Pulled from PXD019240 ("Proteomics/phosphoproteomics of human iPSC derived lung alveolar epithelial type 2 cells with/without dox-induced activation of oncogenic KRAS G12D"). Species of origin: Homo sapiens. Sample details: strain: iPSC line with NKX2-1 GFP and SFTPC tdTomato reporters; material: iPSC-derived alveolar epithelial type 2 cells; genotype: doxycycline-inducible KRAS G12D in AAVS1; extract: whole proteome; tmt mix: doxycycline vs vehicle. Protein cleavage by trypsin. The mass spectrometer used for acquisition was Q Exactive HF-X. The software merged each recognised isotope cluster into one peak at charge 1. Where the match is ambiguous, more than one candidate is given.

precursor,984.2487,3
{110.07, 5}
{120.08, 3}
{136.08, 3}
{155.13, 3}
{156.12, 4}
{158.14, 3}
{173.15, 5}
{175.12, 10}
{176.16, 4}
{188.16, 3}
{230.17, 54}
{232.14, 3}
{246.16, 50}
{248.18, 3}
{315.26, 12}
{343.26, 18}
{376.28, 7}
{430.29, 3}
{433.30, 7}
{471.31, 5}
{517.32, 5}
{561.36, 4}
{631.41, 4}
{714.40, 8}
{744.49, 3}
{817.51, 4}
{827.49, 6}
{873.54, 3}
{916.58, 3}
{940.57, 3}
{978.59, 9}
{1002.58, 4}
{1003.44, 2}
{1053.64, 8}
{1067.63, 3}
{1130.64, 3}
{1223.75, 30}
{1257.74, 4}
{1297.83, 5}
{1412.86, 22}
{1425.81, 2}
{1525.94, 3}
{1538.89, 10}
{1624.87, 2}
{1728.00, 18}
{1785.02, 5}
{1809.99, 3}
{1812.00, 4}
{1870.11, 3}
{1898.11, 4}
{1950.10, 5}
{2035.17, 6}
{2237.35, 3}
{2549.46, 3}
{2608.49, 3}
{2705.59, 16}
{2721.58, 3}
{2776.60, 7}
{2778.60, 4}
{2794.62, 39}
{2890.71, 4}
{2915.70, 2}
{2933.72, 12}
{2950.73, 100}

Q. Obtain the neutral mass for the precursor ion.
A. Take the m/z, subtract 1.00728, multiply what remains by 3, and you get 2949.724 Da.

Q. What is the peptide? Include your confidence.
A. [TMT6plex]-LQNEILK[TMT6plex]DLSDGIHVVK[TMT6plex]DAR (99%)

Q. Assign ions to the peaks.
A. 175.12 (y1), 246.16 (y2), 817.51 (y5), 916.58 (y6), 1053.64 (y7), 1223.75 (y9), 1425.81 (y11), 1538.89 (y12), 2237.35 (y16), 2608.49 (y19), 343.26 (b1), 471.31 (b2), 714.40 (b4), 827.49 (b5), 940.57 (b6), 1297.83 (b7), 1412.86 (b8), 1525.94 (b9), 1728.00 (b11), 1785.02 (b12), 1898.11 (b13), 2035.17 (b14), 1067.63 (b15^2), 2705.59 (b18), 315.26 (a1), 1870.11 (a13), 2950.73 (precursor), 110.07 (immonium H), 230.17 (tag ion)

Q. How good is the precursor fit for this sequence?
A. Against the calculated m/z of 984.2479, the error is +0.8 ppm.

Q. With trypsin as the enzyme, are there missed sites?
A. 2 missed: after K7 and K17.

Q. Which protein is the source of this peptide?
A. Cytoskeleton-associated protein 4 (CKAP4, Q07065), residues 207 to 226.